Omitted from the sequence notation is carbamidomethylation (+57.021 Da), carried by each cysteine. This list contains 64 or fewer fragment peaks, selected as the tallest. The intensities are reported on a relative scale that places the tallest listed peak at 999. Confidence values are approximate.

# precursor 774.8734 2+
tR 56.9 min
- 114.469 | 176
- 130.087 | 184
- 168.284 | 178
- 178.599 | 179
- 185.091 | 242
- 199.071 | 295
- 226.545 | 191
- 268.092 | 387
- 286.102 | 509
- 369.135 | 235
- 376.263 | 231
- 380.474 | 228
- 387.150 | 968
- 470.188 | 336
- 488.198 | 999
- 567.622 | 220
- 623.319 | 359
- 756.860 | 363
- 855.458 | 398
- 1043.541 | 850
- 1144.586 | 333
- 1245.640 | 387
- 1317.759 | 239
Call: [+42.0106]-SSSTTSTSGTSFTKK (prob. 0.90)
Modified residues: acetylation on the N-terminus
Calculated monoisotopic mass: 1547.7315 Da
Precursor error: +0.5 ppm
Intensity explained: 65%
Bond coverage: 5 of 14
From protein: calcium/calmodulin-dependent protein kinase (TRIADDRAFT_50756, B3S632)
Protein positions: 2-16
Residues whose order the peaks leave open: S1-S3, S6-T7, S8-F12, T13-K15
Interpreted peaks: 130.087 (y1-17), 199.071 (b2-18), 286.102 (b3-18), 376.263 (y3), 387.150 (b4-18), 488.198 (b5-18), 623.319 (y12(2+)), 855.458 (y8), 1043.541 (y10), 1144.586 (y11), 1245.640 (y12)

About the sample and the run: Organism: Trichoplax sp. H2. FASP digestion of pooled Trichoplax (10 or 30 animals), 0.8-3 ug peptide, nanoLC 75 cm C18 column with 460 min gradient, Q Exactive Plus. Recorded for this sample: material: whole animals. The digest was prepared with trypsin. The fragments were produced by HCD.